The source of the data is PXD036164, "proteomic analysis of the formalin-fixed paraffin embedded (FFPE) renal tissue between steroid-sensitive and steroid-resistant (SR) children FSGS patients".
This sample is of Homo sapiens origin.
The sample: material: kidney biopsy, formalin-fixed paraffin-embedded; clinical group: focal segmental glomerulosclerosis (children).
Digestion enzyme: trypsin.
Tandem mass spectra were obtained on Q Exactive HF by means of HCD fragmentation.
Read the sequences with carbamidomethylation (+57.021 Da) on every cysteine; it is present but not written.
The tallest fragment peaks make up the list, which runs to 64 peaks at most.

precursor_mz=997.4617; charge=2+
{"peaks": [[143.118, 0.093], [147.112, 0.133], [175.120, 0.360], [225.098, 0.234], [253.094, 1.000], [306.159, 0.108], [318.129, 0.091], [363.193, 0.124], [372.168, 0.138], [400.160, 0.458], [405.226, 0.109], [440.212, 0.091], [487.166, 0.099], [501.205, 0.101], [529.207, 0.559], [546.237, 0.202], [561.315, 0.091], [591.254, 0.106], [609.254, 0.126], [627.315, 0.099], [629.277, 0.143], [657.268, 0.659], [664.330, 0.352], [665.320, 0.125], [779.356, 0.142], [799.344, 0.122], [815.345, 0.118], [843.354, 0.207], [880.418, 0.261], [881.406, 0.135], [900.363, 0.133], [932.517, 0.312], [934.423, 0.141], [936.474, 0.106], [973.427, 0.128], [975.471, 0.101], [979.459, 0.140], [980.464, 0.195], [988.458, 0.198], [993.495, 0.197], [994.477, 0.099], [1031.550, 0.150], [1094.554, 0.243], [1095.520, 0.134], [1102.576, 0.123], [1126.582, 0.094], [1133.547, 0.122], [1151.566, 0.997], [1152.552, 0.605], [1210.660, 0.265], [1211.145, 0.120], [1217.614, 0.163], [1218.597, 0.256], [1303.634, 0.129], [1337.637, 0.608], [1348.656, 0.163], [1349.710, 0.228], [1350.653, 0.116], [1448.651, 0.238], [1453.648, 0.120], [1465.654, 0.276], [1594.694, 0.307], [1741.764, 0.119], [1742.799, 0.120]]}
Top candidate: [+27.9949]-SHFEQWGTLTDCVVMR (90%)
Molecular formula: C86H128N24O27S2 | Calculated monoisotopic mass: 1992.8822 Da | Matched intensity: 54% | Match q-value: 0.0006 | Observed mass: 1992.909 Da | Order not fixed by the main ion series: S1-H2, C12-V13
Interpreted peaks:
* 175.12 = y1
* 225.10 = a2
* 253.09 = b2
* 306.16 = y2
* 372.17 = a3
* 400.16 = b3
* 405.23 = y3
* 501.21 = b8^2+
* 529.21 = b4
* 657.27 = b5
* 664.33 = y5
* 779.36 = y6
* 815.35 = a6
* 843.35 = b6
* 880.42 = y7
* 900.36 = b7
* 975.47 = y8-H2O
* 988.46 = precursor-H2O^2+
* 993.50 = y8
* 1094.55 = y9
* 1133.55 = y10-H2O
* 1151.57 = y10
* 1337.64 = y11
* 1448.65 = y12-NH3